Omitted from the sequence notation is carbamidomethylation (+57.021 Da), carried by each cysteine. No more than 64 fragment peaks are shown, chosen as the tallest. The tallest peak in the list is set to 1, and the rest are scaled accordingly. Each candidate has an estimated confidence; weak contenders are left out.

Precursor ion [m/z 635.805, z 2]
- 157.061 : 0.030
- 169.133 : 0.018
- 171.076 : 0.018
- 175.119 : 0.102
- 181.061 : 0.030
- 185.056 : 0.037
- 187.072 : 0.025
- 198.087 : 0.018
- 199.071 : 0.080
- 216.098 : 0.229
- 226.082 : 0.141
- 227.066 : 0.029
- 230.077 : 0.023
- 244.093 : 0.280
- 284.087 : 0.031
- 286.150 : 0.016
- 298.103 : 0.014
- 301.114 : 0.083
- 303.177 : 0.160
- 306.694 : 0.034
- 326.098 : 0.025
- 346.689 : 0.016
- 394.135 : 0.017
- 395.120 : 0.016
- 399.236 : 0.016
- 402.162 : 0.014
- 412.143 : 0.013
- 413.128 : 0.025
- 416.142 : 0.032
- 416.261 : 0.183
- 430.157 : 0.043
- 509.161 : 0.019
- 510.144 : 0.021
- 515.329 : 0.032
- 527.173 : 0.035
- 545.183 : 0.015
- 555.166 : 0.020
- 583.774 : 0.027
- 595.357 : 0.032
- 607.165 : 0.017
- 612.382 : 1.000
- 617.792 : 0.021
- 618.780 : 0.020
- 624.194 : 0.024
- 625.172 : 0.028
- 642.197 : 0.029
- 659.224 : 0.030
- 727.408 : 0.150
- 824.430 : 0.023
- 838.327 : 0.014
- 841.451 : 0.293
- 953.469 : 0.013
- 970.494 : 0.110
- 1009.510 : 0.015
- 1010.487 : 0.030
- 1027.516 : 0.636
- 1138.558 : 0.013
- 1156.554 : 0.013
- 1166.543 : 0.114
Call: NEGENDPVLQR
Estimated confidence: 99%
Lower-ranked matches: nothing close
Mods: none
Calculated mass: 1269.5949 Da
Share of listed intensity explained: 86%
From protein: Microtubule-associated protein RP/EB family member 1 (MAPRE1, Q15691)
Position in protein: 231-241
Protein's organism: Homo sapiens
Neutral mass: 1269.595 Da
Annotation: 175.119 [y1] | 303.177 [y2] | 416.261 [y3] | 515.329 [y4] | 612.382 [y5] | 306.694 [y5²⁺] | 727.408 [y6] | 841.451 [y7] | 970.494 [y8] | 1027.516 [y9] | 1156.554 [y10] | 244.093 [b2] | 301.114 [b3] | 430.157 [b4] | 659.224 [b6] | 286.150 [y2-NH3] | 399.236 [y3-NH3] | 595.357 [y5-NH3] | 824.430 [y7-NH3] | 953.469 [y8-NH3] | 1009.510 [y9-H2O] | 1010.487 [y9-NH3] | 1138.558 [y10-H2O] | 226.082 [b2-H2O] | 227.066 [b2-NH3] | 284.087 [b3-NH3] | 412.143 [b4-H2O] | 413.128 [b4-NH3] | 527.173 [b5-NH3] | 642.197 [b6-NH3] | 838.327 [b8-NH3] | 216.098 [a2] | 402.162 [a4] | 187.072 [internal-EG] | 230.077 [internal-ND] | 416.142 [internal-GEND]

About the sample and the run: Sample origin: Homo sapiens. Frag. method: HCD.